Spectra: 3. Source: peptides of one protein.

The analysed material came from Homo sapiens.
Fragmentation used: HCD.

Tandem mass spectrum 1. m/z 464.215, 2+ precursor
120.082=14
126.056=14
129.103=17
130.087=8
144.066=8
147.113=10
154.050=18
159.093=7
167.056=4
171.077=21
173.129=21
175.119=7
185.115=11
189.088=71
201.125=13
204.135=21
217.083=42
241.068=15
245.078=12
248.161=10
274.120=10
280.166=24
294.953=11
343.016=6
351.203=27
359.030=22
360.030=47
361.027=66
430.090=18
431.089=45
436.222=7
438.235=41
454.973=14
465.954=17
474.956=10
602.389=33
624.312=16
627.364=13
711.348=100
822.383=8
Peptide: SESWSFGK
Probability correct: 99%
What each peak is: 147.11 (y1+), 204.14 (y2+), 351.20 (y3+), 438.24 (y4+), 624.31 (y5+), 711.35 (y6+), 217.08 (b2+), 129.10 (y1-H2O+), 130.09 (y1-NH3+), 822.38 (y7-H2O+), 189.09 (a2+), 274.12 (SW internal), 120.08 (imm F), 159.09 (imm W)

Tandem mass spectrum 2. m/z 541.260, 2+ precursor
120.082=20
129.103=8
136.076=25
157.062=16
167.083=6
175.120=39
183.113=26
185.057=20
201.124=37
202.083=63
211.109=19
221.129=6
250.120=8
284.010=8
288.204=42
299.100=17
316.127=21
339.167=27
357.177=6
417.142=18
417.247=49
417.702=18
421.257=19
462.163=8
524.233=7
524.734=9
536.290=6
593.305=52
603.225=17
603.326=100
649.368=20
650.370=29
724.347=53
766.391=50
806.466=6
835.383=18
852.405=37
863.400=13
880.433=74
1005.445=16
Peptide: SNNYWELR
Probability correct: 99%
What each peak is: 175.12 (y1+), 288.20 (y2+), 417.25 (y3+), 603.33 (y4+), 766.39 (y5+), 880.43 (y6+), 202.08 (b2+), 316.13 (b3+), 863.40 (y6-NH3+), 185.06 (b2-NH3+), 299.10 (b3-NH3+), 462.16 (b4-NH3+), 136.08 (imm Y)

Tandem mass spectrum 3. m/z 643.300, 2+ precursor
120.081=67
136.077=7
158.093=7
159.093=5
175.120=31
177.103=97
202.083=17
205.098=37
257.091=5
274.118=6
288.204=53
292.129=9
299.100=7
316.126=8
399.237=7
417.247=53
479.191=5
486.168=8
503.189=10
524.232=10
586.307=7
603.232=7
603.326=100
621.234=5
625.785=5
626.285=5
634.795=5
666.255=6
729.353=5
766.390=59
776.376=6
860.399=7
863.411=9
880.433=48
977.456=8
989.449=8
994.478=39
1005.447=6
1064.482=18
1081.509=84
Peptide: GFSNNYWELR
Probability correct: 99%
What each peak is: 175.12 (y1+), 288.20 (y2+), 417.25 (y3+), 603.33 (y4+), 766.39 (y5+), 880.43 (y6+), 994.48 (y7+), 1081.51 (y8+), 205.10 (b2+), 292.13 (b3+), 158.09 (y1-NH3+), 399.24 (y3-H2O+), 863.41 (y6-NH3+), 977.46 (y7-NH3+), 1064.48 (y8-NH3+), 274.12 (b3-H2O+), 503.19 (b5-NH3+), 666.26 (b6-NH3+), 177.10 (a2+), 634.80 (prec-NH3++), 202.08 (SN internal), 316.13 (SNN internal), 479.19 (YWE internal), 120.08 (imm F), 136.08 (imm Y), 159.09 (imm W)

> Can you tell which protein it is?
Sister chromatid cohesion protein DCC1 (DSCC1, Q9BVC3).

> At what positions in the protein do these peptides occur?
GFSNNYWELR (120-129), SNNYWELR (122-129), SESWSFGK (216-223).

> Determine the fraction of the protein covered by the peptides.
The sequence coverage is 18 of 393 residues, equal to 5%.